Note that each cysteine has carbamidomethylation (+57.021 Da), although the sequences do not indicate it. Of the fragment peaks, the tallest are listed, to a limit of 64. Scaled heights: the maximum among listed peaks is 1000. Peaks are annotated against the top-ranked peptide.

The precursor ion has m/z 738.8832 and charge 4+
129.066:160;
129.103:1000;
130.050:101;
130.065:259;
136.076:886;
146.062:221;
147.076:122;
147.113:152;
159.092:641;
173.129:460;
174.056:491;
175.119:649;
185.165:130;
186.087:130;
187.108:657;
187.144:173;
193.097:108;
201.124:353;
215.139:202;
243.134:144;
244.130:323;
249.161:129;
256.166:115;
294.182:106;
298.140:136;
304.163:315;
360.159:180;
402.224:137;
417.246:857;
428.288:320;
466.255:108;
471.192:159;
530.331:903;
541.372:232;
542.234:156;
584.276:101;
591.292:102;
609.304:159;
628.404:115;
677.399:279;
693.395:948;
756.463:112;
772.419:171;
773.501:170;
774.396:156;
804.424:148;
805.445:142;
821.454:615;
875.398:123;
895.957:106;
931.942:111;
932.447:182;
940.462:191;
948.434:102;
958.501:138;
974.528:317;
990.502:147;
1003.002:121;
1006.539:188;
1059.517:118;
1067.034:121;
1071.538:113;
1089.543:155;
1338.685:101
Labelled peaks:
175.119 → y1+
304.163 → y2+
417.246 → y3+
530.331 → y4+
693.395 → y5+
821.454 → y6+
1006.539 → y8+
1338.685 → y11+
940.462 → y16++
201.124 → b2+
428.288 → b4+
541.372 → b5+
628.404 → b6+
756.463 → b8+
974.528 → b9+
804.424 → y6-NH3+
402.224 → y6-H2O++
466.255 → y7-H2O++
931.942 → y16-NH3++
173.129 → a2+
129.066 → int. GA
186.087 → int. QG
215.139 → int. LE-CO
243.134 → int. LE
136.076 → Imm-Y
159.092 → Imm-W
932.447 → y16-NH3++ M+1
Suggested sequence: SLKVLSGAW(diox)VGFEHAGFQGQQYILER - fairly high
Formula: C135H202N36O39
Calculated mass: 2951.4930 Da
Mass error: +3.6 ppm
Intensity explained: 57%
Bond coverage: 15 of 25
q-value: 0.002
Protein match: Beta-crystallin A4 (CRYBA4, P53673)
Residues: 46-71
Taxon: Homo sapiens

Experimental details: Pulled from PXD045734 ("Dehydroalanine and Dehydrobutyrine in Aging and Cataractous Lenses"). The biological source of the sample is Homo sapiens. Recorded for this sample: material: lens fiber cells; extract: urea-insoluble fraction; lens region: inner nucleus. Proteolysis was carried out with trypsin. Acquisition: HCD on Q Exactive.